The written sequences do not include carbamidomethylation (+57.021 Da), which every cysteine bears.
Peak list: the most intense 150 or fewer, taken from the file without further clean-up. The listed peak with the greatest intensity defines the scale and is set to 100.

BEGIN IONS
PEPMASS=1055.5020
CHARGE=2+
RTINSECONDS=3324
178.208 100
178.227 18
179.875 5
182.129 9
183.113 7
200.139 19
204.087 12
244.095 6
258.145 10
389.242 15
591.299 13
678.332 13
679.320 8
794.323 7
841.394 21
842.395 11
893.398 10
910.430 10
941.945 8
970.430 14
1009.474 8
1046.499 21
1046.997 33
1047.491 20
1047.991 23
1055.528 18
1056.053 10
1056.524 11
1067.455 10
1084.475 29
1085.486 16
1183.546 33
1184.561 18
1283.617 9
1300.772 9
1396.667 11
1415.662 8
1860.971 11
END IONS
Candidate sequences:
1. QVKDNENVVNEYSSDLEK | 99%
PTMs: none
Theoretical neutral mass: 2108.9862 Da
Share of listed intensity explained: 56%
Cleavages seen: 9 of 17
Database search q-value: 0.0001
Measured neutral mass: 2108.989 Da
Annotation: a2 at 200.139; internal NE at 244.095; y2-18 at 258.145; y3 at 389.242; y5 at 591.299; y6 at 678.332; y7 at 841.394; y7 13C at 842.395; b8-17 at 910.430; y16^2+ at 941.945; y8 at 970.430; prec-18^2+ at 1046.499; prec-17^2+ at 1046.997; prec-17^2+ 13C at 1047.491; prec-17^2+ 13C2 at 1047.991; y9-17 at 1067.455; y9 at 1084.475; y9 13C at 1085.486; y10 at 1183.546; y12 at 1396.667; b12-17 at 1415.662

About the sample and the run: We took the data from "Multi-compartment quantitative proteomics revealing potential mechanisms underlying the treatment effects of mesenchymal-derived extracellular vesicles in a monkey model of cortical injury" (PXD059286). The sample was sourced from Macaca mulatta. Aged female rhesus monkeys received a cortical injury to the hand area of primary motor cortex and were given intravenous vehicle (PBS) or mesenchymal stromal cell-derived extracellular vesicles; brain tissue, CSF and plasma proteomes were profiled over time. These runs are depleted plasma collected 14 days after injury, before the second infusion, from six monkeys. Experimental condition: material: depleted plasma; health: cortical injury of primary motor cortex; time: 14 days after injury (before second infusion). Protease used: trypsin. Precursors were fragmented using HCD; instrument: Orbitrap Fusion Lumos.